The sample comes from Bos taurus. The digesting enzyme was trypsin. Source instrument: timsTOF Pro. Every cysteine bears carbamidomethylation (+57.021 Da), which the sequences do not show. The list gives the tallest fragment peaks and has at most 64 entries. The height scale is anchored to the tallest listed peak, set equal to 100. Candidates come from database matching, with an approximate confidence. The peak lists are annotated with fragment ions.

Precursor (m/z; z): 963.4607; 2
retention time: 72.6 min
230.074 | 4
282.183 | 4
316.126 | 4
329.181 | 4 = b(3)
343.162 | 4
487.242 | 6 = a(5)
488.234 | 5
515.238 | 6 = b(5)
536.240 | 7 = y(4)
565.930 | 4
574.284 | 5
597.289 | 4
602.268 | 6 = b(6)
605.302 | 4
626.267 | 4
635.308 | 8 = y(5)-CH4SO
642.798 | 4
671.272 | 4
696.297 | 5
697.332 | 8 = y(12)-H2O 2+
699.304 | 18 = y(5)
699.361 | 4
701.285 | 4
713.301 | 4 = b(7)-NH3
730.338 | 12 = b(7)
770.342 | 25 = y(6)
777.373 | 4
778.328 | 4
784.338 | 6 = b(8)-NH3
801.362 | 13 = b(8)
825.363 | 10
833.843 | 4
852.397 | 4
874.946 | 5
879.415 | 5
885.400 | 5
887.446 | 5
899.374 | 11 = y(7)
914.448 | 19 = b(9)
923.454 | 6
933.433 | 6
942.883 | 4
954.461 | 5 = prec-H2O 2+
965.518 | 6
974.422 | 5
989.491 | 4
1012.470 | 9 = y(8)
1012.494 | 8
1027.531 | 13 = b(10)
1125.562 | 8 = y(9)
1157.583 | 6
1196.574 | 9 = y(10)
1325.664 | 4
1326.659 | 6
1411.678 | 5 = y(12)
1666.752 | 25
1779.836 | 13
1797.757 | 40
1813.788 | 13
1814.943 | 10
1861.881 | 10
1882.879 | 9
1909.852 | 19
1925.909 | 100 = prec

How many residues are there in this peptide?
17 amino acid residues.

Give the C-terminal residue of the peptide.
Residue: arginine (R).

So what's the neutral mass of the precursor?
Using (m/z − 1.00728) × 2, the mass is 1924.907 Da.

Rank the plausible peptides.
1) LSQDASQALIEAYVDM(ox)R | very strong, 99%

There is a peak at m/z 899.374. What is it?
The identity of the m/z 899.374 peak is y(7): the last 7 residues (EAYVDMR), charge 1+.

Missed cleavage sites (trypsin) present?
Zero.